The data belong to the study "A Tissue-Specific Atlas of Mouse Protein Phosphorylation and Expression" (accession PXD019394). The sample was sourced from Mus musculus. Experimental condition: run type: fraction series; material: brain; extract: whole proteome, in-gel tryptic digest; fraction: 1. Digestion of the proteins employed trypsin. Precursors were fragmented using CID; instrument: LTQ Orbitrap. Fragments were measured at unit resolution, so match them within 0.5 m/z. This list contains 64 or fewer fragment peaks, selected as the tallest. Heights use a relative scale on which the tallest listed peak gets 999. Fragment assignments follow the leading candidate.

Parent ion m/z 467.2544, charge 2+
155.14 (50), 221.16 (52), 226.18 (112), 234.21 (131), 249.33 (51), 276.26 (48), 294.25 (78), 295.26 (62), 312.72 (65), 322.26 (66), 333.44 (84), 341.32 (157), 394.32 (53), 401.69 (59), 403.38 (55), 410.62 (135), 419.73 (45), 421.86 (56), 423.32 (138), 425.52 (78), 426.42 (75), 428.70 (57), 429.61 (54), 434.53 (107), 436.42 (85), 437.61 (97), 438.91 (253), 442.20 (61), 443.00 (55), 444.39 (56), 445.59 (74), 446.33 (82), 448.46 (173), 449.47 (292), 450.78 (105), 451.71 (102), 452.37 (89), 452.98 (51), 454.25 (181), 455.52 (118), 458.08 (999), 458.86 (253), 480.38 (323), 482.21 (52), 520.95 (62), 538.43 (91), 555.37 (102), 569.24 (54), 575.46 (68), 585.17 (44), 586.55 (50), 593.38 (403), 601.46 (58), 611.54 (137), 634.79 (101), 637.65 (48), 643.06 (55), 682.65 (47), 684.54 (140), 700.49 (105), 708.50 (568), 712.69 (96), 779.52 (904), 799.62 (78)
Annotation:
ion	m/z
y2 +SK	234.21
y3 +V	333.44
y4 +F	480.38
y5 +I	593.38
y6 +D	708.50
y7 +A	779.52
y8++ +P	438.91
b2 +GP	155.14
b3 +A	226.18
b4 +D	341.32
b5 +I	454.25
b6 +F	601.46
b7 +V	700.49
y5-H2O	575.46
parent-H2O++	458.08
Assignment: GPADIFVSK 99%
PTMs: none | Calculated mass: 932.4967 Da | Matched intensity: 51% | Bonds covered: 7 of 8 | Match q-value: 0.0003 | Order taken from the database: S8-K9